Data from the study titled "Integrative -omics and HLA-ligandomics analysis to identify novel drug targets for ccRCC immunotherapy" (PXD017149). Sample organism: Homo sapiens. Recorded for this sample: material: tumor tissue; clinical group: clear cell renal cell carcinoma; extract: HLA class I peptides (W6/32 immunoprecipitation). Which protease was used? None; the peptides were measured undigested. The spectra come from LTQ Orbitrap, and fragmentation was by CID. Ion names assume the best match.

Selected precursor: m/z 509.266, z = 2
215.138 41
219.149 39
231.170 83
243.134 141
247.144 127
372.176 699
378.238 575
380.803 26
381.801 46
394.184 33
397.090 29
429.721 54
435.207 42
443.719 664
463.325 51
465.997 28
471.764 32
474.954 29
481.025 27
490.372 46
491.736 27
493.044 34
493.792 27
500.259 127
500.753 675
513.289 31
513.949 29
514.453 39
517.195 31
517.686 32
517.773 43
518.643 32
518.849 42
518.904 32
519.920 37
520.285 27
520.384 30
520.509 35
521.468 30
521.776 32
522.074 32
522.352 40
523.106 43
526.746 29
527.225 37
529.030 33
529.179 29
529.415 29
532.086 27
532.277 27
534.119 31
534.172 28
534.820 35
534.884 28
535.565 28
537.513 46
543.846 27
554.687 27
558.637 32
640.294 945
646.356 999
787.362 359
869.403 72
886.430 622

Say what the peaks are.
ion	m/z
y2 +VL	231.170
y3 +F	378.238
y6 +PGN	646.356
b2 +LE	243.134
b3 +E	372.176
b6 +PGN	640.294
b7 +F	787.362
b8 +V	886.430
y5-NH3	532.277
b8-NH3	869.403
a2	215.138
parent-H2O++	500.259
parent-NH3++	500.753
int FV-CO	219.149
int FV	247.144

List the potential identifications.
LEEPGNFVL (99%)

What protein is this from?
Nesprin-2 (SYNE2, Q8WXH0), residues 1278 to 1286.

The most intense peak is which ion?
It is y6 at m/z 646.356: the last 6 residues (PGNFVL), charge 1+.

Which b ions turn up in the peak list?
b2, b3, b6, b7 and b8.